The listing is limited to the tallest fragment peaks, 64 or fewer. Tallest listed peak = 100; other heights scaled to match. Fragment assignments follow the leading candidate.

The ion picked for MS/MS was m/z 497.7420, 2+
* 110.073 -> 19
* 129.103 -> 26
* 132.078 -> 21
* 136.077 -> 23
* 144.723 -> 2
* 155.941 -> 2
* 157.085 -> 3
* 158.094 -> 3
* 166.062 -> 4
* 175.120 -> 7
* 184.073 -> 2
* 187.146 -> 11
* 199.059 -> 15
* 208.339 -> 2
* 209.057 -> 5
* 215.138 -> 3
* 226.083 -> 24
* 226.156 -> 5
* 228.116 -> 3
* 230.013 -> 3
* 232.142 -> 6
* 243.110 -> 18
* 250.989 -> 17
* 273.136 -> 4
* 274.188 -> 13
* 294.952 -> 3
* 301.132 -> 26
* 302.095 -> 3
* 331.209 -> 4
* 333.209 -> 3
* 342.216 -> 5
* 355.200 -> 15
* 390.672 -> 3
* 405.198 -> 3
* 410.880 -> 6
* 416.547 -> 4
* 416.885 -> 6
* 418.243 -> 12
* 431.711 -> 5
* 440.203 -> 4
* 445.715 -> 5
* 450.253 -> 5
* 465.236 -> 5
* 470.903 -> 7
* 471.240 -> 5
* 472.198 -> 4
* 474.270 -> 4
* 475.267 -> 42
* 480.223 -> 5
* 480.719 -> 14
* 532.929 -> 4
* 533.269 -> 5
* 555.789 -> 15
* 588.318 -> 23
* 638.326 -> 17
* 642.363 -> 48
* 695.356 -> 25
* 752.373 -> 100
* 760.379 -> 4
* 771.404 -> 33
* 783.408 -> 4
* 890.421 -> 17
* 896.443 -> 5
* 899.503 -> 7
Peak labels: y8 = 752.373; y5 = 475.267; y7 = 695.356; b2-NH3 = 226.083; immonium Y = 136.077; b2 = 243.110; y6 = 638.326; y4 = 418.243; y1 = 175.120; y2 = 232.142; y9-H2O++ = 431.711; y3 = 331.209; y1-NH3 = 158.094
Top hit: NQGGYGSVGR [near certain, 99%]
Formula: C40H63N15O15
Calculated mass: 993.4628 Da
Error: +6.7 ppm
Intensity explained: 38%
Organism: Homo sapiens
Measured neutral mass: 993.469 Da
Order not fixed by the main ion series: N1-Q2

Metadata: The biological material was derived from Homo sapiens. The fragments were produced by HCD.